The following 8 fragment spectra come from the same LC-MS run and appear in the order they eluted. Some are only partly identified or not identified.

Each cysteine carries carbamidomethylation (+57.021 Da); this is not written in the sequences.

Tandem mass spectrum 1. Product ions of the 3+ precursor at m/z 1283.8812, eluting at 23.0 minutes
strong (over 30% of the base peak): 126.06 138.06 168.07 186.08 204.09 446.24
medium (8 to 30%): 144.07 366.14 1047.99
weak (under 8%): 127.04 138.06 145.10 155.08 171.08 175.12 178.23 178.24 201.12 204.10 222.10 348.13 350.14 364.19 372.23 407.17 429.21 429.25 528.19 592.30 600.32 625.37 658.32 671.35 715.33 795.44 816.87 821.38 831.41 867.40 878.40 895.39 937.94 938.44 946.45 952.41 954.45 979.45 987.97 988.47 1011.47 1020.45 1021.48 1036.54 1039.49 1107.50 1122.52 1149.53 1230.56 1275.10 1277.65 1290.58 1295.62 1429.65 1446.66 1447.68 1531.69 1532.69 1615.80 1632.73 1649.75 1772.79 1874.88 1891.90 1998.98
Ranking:
- TVYVHANQTGYPDPSSR, glycosylated (about 1956 Da of glycan, composition uncertain), taking the precursor as the M+2 isotope peak (probable)
Observed mass: 3848.622 Da
Fragment matches:
* 175.12 = y(1)
* 446.24 = y(4)
* 658.32 = y(6)
* 821.38 = y(7)
* 878.40 = y(8)
* 979.45 = y(9)
* 1107.50 = y(10)
* 1429.65 = y(13)
* 715.33 = y(13)++
* 201.12 = b(2)
* 364.19 = b(3)
* 600.32 = b(5)
* 671.35 = b(6)
* 1446.66 = b(13)
* 429.21 = y(4)-NH3
* 138.06 = oxonium HexNAc fragment
* 144.07 = oxonium HexNAc fragment
* 168.07 = oxonium HexNAc-2H2O
* 186.08 = oxonium HexNAc-H2O
* 204.09 = oxonium HexNAc
* 366.14 = oxonium HexHexNAc
* 528.19 = oxonium Hex2HexNAc
* 946.45 = Y0++
* 1047.99 = Y1++
* 1149.53 = Y2++
* 1230.56 = Y3++
* 1891.90 = Y0

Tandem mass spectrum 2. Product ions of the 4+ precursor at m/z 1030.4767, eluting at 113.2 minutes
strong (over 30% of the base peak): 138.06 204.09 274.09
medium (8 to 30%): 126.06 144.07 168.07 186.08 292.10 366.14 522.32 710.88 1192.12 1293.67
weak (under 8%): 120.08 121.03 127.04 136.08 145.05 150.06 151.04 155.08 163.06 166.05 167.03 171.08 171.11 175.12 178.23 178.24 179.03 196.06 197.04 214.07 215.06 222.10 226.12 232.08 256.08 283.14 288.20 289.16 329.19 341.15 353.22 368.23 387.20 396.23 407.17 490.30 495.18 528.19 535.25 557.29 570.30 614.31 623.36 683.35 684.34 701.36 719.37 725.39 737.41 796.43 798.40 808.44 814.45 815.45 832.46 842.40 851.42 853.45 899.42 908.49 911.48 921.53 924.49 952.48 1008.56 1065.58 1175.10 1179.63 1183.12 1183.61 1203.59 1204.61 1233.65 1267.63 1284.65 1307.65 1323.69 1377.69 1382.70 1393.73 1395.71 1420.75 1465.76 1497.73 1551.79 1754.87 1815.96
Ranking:
- LGLSFNSISAVDNGSLANTPHLR carrying about 1736 Da of N-glycan of unsettled composition (probable)
Observed mass: 4117.878 Da
Fragment matches:
* 175.12 = y(1)
* 288.20 = y(2)
* 522.32 = y(4)
* 623.36 = y(5)
* 737.41 = y(6)
* 808.44 = y(7)
* 921.53 = y(8)
* 1008.56 = y(9)
* 1065.58 = y(10)
* 1179.63 = y(11)
* 1393.73 = y(13)
* 1551.79 = y(15)
* 171.11 = b(2)
* 719.37 = b(7)
* 832.46 = b(8)
* 353.22 = b(4)-H2O
* 701.36 = b(7)-H2O
* 814.45 = b(8)-H2O
* 138.06 = oxonium HexNAc fragment
* 144.07 = oxonium HexNAc fragment
* 168.07 = oxonium HexNAc-2H2O
* 186.08 = oxonium HexNAc-H2O
* 204.09 = oxonium HexNAc
* 274.09 = oxonium NeuAc-H2O
* 292.10 = oxonium NeuAc
* 366.14 = oxonium HexHexNAc
* 528.19 = oxonium Hex2HexNAc
* 1192.12 = Y0++
* 1293.67 = Y1++
* 120.08 = Imm-F

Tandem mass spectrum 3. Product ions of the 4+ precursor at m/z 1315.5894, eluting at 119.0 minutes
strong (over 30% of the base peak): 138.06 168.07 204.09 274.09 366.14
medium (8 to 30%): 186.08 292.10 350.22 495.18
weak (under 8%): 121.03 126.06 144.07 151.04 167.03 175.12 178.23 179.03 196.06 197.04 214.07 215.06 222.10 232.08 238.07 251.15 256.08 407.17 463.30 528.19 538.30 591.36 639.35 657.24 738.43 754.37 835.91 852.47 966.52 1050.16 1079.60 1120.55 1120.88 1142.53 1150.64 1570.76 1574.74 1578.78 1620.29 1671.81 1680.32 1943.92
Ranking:
- VIHLQFNNIASITDDTFCKANDTSYIR plus an N-glycan near 2102 Da; its composition is open, taking the precursor as the M+1 isotope peak (probable)
Observed mass: 5258.328 Da
Fragment matches:
* 175.12 = y(1)
* 538.30 = y(4)
* 639.35 = y(5)
* 754.37 = y(6)
* 350.22 = b(3)
* 463.30 = b(4)
* 591.36 = b(5)
* 738.43 = b(6)
* 852.47 = b(7)
* 966.52 = b(8)
* 1079.60 = b(9)
* 1150.64 = b(10)
* 138.06 = oxonium HexNAc fragment
* 144.07 = oxonium HexNAc fragment
* 168.07 = oxonium HexNAc-2H2O
* 186.08 = oxonium HexNAc-H2O
* 204.09 = oxonium HexNAc
* 366.14 = oxonium HexHexNAc
* 528.19 = oxonium Hex2HexNAc
* 1120.55 = Y1+++
* 1578.78 = Y0++
* 1680.32 = Y1++
* 1943.92 = Y4++
* 251.15 = int IH
* 1120.88 = Y1+++ iso1

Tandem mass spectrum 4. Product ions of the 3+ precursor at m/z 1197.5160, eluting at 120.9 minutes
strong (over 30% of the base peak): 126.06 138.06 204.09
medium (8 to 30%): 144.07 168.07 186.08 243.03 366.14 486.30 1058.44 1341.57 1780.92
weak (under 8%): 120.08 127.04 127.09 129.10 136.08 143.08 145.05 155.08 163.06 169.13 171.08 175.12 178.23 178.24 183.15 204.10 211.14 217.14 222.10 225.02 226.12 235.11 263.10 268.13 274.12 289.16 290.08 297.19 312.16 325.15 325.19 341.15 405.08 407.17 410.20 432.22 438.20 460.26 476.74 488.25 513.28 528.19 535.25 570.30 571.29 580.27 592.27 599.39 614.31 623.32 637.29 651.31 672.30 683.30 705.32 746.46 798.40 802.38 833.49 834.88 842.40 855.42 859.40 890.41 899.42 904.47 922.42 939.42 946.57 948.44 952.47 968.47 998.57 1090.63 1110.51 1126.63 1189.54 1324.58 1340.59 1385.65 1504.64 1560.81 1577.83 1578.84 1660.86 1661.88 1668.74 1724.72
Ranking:
- MIENGSLSFLPTLR plus an N-glycan near 2011 Da; its composition is open, taking the precursor as the M+2 isotope peak (probable)
Observed mass: 3589.526 Da
Fragment matches:
* 175.12 = y(1)
* 486.30 = y(4)
* 599.39 = y(5)
* 746.46 = y(6)
* 833.49 = y(7)
* 946.57 = y(8)
* 1090.63 = y(10)
* 217.14 = a(2)
* 138.06 = oxonium HexNAc fragment
* 144.07 = oxonium HexNAc fragment
* 168.07 = oxonium HexNAc-2H2O
* 186.08 = oxonium HexNAc-H2O
* 204.09 = oxonium HexNAc
* 366.14 = oxonium HexHexNAc
* 528.19 = oxonium Hex2HexNAc
* 1577.83 = Y0
* 1780.92 = Y1
* 183.15 = int LP-CO
* 211.14 = int LP
* 235.11 = int SF
* 120.08 = Imm-F
* 1578.84 = Y0 iso1

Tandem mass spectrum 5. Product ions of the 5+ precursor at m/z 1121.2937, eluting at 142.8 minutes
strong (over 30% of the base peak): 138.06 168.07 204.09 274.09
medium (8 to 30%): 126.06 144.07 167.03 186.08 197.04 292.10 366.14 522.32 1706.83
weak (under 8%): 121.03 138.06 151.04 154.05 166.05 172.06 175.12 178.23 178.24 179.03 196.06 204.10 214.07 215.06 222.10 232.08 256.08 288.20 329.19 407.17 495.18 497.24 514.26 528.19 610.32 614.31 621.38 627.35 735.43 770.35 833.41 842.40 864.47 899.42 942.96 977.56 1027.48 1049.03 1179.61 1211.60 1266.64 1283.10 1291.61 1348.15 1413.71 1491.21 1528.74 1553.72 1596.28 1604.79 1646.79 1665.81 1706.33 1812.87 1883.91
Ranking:
- INGTQICPNDLVAFHDFSSDLENVPHLR with an N-glycan of about 2394 Da, composition not settled (probable)
Observed mass: 5601.432 Da
Fragment matches:
* 175.12 = y(1)
* 288.20 = y(2)
* 522.32 = y(4)
* 621.38 = y(5)
* 735.43 = y(6)
* 864.47 = y(7)
* 977.56 = y(8)
* 1179.61 = y(10)
* 1266.64 = y(11)
* 1413.71 = y(12)
* 1528.74 = y(13)
* 1665.81 = y(14)
* 833.41 = y(14)++
* 1812.87 = y(15)
* 1883.91 = y(16)
* 1211.60 = y(21)++
* 1291.61 = y(22)++
* 1348.15 = y(23)++
* 1491.21 = y(26)++
* 514.26 = b(5)
* 627.35 = b(6)
* 1283.10 = y(22)-NH3++
* 497.24 = b(5)-NH3
* 610.32 = b(6)-NH3
* 770.35 = b(7)-NH3
* 138.06 = oxonium HexNAc fragment
* 144.07 = oxonium HexNAc fragment
* 168.07 = oxonium HexNAc-2H2O
* 186.08 = oxonium HexNAc-H2O
* 204.09 = oxonium HexNAc
* 366.14 = oxonium HexHexNAc
* 528.19 = oxonium Hex2HexNAc
* 1604.79 = Y0++
* 1706.33 = Y1++
* 1706.83 = Y1++ iso1

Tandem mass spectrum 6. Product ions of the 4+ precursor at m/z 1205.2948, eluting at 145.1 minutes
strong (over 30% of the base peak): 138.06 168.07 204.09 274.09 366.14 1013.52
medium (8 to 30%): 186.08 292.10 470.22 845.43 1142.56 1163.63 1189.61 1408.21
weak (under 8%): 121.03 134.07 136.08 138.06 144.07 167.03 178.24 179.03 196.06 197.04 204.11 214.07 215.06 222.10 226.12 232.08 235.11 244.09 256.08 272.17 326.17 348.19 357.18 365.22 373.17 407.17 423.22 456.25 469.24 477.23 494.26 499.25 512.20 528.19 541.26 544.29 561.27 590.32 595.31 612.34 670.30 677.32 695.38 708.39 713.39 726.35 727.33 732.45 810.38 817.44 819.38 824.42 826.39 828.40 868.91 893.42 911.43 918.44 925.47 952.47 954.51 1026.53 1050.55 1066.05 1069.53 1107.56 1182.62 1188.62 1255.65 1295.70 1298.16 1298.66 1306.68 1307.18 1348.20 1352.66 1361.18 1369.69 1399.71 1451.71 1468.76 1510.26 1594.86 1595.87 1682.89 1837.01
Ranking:
- AFENVTDLQWLILDHNLLENSK plus an N-glycan near 2206 Da; its composition is open (probable)
Observed mass: 4817.150 Da
Fragment matches:
* 348.19 = y(3)
* 477.23 = y(4)
* 590.32 = y(5)
* 817.44 = y(7)
* 954.51 = y(8)
* 1069.53 = y(9)
* 357.18 = y(9)+++
* 1182.62 = y(10)
* 1295.70 = y(11)
* 1594.86 = y(13)
* 561.27 = b(5)
* 469.24 = y(8)-NH3++
* 1188.62 = y(20)-H2O++
* 138.06 = oxonium HexNAc fragment
* 144.07 = oxonium HexNAc fragment
* 168.07 = oxonium HexNAc-2H2O
* 186.08 = oxonium HexNAc-H2O
* 204.09 = oxonium HexNAc
* 274.09 = oxonium NeuAc-H2O
* 292.10 = oxonium NeuAc
* 366.14 = oxonium HexHexNAc
* 512.20 = oxonium HexHexNAcFuc
* 528.19 = oxonium Hex2HexNAc
* 1306.68 = Y0++
* 1408.21 = Y1++
* 244.09 = int EN
* 1307.18 = Y0++ iso1
* 1595.87 = y(13) iso1

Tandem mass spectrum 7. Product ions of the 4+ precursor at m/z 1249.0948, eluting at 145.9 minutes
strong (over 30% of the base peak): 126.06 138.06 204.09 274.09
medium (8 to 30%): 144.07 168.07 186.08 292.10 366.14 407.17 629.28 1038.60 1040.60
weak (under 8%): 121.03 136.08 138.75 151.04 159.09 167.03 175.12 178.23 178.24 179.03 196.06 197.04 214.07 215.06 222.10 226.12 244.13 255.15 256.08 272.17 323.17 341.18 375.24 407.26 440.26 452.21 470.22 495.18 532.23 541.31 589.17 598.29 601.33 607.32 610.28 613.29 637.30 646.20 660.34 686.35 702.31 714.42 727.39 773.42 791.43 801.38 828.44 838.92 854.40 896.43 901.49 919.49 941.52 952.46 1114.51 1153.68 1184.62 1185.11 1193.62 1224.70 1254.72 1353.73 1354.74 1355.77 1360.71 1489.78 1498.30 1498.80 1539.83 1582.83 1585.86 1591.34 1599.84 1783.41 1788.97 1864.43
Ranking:
- LNN(+1995.73)LTFLYLDHNALESVPLNLPESLR as its M+2 isotope (probable)
Mods: an N-glycan of composition HexNAc6Hex3NeuAc1 on N3
Explained intensity: 60%
Bonds covered: 9 of 25
Observed mass: 4992.350 Da (M+2 peak)
Fragment matches:
* 175.12 = y(1)
* 375.24 = y(3)
* 601.33 = y(5)
* 714.42 = y(6)
* 1038.60 = y(9)
* 1224.70 = y(11)
* 1353.73 = y(12)
* 1788.97 = y(16)
* 727.39 = y(19)+++
* 244.13 = y(4)-NH3++
* 686.35 = b(6)-NH3
* 138.06 = oxonium HexNAc fragment
* 144.07 = oxonium HexNAc fragment
* 168.07 = oxonium HexNAc-2H2O
* 186.08 = oxonium HexNAc-H2O
* 204.09 = oxonium HexNAc
* 274.09 = oxonium NeuAc-H2O
* 292.10 = oxonium NeuAc
* 366.14 = oxonium HexHexNAc
* 1498.30 = Y0++
* 1599.84 = Y1++
* 136.08 = Imm-Y
* 1354.74 = y(12) iso1
* 1498.80 = Y0++ iso1

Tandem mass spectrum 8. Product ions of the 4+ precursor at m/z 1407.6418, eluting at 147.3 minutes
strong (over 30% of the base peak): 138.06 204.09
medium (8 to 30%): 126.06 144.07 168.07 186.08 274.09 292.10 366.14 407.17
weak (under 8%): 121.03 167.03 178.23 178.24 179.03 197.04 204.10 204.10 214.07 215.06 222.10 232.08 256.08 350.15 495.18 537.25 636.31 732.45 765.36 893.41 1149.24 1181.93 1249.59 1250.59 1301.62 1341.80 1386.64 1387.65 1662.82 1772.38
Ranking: unknown
Observed mass: 5626.538 Da

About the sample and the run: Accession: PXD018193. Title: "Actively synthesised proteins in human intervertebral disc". The material is from Homo sapiens. Conditions of this sample: material: annulus fibrosus; clinical group: adolescent idiopathic scoliosis (young, non-degenerated); treatment: ex vivo explant culture with heavy arginine and lysine in hypoxia (1% oxygen); time: 7 days; medium: arginine- and lysine-free alpha-MEM with 10% dialysed FBS, Arg6 and Lys4. Digested with trypsin. Instrument = Orbitrap Fusion Lumos; fragmentation = HCD.